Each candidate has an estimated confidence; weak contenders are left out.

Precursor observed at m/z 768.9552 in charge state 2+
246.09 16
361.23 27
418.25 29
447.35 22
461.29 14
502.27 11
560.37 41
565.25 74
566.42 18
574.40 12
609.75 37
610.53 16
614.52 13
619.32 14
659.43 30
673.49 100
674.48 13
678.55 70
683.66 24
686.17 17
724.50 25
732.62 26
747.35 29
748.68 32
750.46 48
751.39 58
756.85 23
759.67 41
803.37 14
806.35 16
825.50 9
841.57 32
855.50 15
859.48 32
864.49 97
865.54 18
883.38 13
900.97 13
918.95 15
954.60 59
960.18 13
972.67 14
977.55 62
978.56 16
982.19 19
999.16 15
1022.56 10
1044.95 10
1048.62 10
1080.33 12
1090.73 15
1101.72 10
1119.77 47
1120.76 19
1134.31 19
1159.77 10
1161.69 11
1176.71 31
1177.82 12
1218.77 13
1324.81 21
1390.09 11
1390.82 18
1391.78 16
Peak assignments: y2 246.09, y3 361.23, y4 418.25, y5 565.25, y6 678.55, y8 864.49, y9 977.55, y10 1090.73, y11 1161.69, y12 1324.81, b4 447.35, b5 560.37, b6 673.49, b8 859.48, b9 972.67, b10 1119.77, b11 1176.71, b13 1390.82, b8-18 841.57, b9-18 954.60, b10-18 1101.72, precursor-18^2 759.67, y5 13C 566.42, b6 13C 674.48, y8 13C 865.54, y9 13C 978.56, b10 13C 1120.76, b11 13C 1177.82, b13 13C 1391.78
Candidates, best first:
  VIYALLVSLFGDVK (prob. 99%)
Modified residues: none
Intensity explained: 60%
From protein: Cleavage and polyadenylation specificity factor subunit 3-I (CPSF73-I, Q9C952)
Species: Arabidopsis thaliana

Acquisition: Sample from Arabidopsis thaliana. Digestion: trypsin. Instrument = LTQ Orbitrap Velos. Fragment m/z values are accurate only to about 0.5.